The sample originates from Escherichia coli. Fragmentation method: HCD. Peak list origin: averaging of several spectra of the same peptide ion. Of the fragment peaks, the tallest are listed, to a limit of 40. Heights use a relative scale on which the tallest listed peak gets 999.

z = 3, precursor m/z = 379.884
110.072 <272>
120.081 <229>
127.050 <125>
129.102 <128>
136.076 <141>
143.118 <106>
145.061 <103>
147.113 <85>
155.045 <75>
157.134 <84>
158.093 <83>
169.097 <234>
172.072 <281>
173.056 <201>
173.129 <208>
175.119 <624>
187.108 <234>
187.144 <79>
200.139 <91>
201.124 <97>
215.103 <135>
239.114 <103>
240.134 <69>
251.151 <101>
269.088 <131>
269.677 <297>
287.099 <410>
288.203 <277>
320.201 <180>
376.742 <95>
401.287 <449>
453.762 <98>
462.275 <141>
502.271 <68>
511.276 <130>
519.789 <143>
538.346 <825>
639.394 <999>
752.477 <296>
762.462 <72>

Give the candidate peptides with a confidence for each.
VDGNLTHLIR
Reliability: 99%

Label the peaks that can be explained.
immonium H 110.07
int DG-CO 145.06
y1-NH3 158.09
int GN 172.07
int DG 173.06
y1 175.12
a2 187.11
b2 215.10
int TH 239.11
int HL 251.15
y4²⁺ 269.68
int DGN 287.10
y2 288.20
y5²⁺ 320.20
y6²⁺ 376.74
y3 401.29
y8-NH3²⁺ 453.76
y8²⁺ 462.28
y9-NH3²⁺ 511.28
y9²⁺ 519.79
y4 538.35
y5 639.39
y6 752.48

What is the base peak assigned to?
m/z 639.394 = y5; the last 5 residues (THLIR), charge 1+.